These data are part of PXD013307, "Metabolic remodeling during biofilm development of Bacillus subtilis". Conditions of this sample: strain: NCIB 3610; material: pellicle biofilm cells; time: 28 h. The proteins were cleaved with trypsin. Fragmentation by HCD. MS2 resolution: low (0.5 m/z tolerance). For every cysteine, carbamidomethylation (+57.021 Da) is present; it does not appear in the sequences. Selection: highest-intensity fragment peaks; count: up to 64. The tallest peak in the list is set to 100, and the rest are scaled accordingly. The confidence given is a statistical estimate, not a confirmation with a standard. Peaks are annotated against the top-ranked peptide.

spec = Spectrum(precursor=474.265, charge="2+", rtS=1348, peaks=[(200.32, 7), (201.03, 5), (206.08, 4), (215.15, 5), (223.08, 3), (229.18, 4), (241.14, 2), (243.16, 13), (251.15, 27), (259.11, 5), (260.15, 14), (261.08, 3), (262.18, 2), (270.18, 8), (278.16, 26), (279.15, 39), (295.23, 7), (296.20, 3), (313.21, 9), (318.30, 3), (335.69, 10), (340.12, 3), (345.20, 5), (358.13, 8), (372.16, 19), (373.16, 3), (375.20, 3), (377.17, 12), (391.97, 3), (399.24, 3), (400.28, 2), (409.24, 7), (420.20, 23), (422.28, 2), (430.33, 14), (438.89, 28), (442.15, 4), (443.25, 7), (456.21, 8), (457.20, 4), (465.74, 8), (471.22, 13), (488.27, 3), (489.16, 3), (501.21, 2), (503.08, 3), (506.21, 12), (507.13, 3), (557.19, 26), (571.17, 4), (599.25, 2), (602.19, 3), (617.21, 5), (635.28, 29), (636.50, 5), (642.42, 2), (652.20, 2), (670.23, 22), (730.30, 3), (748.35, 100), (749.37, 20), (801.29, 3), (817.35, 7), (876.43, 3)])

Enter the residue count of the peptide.
8 residues.

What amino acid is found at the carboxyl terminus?
It is lysine (K).

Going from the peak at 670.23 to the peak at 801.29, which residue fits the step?
The gap equals 131.06 and corresponds to methionine (M), which has a residue mass of 131.04.

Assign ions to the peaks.
278.16 -> y2 +MK; 377.17 -> y3 +V; 506.21 -> y4 +E; 635.28 -> y5 +E; 748.35 -> y6 +L; 876.43 -> y7 +K; 438.89 -> y7(2+); 313.21 -> b3 +AKL; 442.15 -> b4 +E; 670.23 -> b6 +EV; 335.69 -> b6(2+); 801.29 -> b7 +M; 260.15 -> y2-H2O; 488.27 -> y4-H2O; 617.21 -> y5-H2O; 730.30 -> y6-H2O; 295.23 -> b3-H2O; 507.13 -> y4 M+1; 749.37 -> y6 M+1

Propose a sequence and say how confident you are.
{"AKLEEVMK": "99%"}

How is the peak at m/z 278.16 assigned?
That's y2 at m/z 278.16, in other words the last 2 residues (MK), charge 1+.

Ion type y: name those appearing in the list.
y2, y3, y4, y5, y6 and y7.

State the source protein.
Pyrimidine-nucleoside phosphorylase (pdp, P39142), residues 294 to 301.